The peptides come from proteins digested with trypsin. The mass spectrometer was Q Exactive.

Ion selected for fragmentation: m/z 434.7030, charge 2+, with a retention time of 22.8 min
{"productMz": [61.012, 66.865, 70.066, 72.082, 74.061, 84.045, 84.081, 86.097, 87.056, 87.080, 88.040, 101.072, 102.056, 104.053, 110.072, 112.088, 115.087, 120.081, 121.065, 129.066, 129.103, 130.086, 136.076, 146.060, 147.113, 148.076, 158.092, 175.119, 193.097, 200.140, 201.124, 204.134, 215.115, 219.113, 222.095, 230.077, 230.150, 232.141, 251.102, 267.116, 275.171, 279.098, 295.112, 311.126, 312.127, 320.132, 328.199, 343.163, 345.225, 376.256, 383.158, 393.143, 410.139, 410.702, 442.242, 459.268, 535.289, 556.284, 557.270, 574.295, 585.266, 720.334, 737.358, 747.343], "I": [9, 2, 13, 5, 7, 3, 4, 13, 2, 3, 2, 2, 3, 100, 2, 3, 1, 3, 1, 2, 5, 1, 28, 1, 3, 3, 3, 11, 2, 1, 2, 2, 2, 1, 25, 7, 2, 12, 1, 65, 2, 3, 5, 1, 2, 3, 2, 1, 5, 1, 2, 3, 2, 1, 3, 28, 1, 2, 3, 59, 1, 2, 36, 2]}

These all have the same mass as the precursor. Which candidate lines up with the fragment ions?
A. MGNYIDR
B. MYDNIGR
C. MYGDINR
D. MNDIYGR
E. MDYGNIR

Answer: B, MYDNIGR.

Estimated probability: 0.99
Matched peaks: 86.097: imm(L/I), 87.056: imm(N), 88.040: imm(D), 104.053: imm(M), 112.088: imm(R-NH3), 136.076: imm(Y), 158.092: y1-NH3, 175.119: y1, 215.115: y2-NH3, 230.077: int. DN, 232.141: y2, 251.102: int. YD-CO, 267.116: a2, 279.098: int. YD, 295.112: b2, 328.199: y3-NH3, 343.163: int. DNI, 345.225: y3, 393.143: int. YDN, 410.139: b3, 442.242: y4-NH3, 459.268: y4, 556.284: y5-H2O, 557.270: y5-NH3, 574.295: y5, 720.334: y6-NH3, 737.358: y6